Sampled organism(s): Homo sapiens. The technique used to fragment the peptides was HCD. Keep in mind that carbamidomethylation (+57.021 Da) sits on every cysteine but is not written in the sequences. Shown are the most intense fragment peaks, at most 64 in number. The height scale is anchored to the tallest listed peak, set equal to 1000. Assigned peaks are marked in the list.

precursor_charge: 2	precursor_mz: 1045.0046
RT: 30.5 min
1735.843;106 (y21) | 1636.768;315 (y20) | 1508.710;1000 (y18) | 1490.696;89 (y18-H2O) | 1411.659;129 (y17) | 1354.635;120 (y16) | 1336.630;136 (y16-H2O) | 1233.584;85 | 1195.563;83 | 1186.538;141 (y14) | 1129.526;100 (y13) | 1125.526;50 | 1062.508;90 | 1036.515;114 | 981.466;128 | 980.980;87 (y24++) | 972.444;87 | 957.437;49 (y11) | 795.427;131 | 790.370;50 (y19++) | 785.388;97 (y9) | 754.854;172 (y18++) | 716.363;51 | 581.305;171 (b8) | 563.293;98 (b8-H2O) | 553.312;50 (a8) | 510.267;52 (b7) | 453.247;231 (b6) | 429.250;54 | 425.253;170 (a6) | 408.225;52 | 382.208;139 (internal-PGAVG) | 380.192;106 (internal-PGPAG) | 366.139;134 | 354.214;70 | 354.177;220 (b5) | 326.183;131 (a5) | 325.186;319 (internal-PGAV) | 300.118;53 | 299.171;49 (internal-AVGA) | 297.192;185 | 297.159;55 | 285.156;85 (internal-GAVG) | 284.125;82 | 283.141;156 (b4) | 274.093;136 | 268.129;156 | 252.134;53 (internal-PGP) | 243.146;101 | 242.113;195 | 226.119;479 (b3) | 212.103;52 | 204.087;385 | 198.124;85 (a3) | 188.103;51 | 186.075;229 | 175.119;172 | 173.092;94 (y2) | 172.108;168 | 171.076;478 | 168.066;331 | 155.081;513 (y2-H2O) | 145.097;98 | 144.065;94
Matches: {"GAPGAVGAPGPAGATGDRGEAGAAGP": "very high"}
Modifications: none
Mass error: -1.8 ppm
Share of listed intensity explained: 58%
Bond coverage: 14 of 25
Source protein: Collagen alpha-2(I) chain (COL1A2, P08123)
Protein positions: 676-701
Neutral mass: 2087.995 Da
Order taken from the database: G1-A2, P11-A12, A14-T15, G16-D17, R18-A24, G25-P26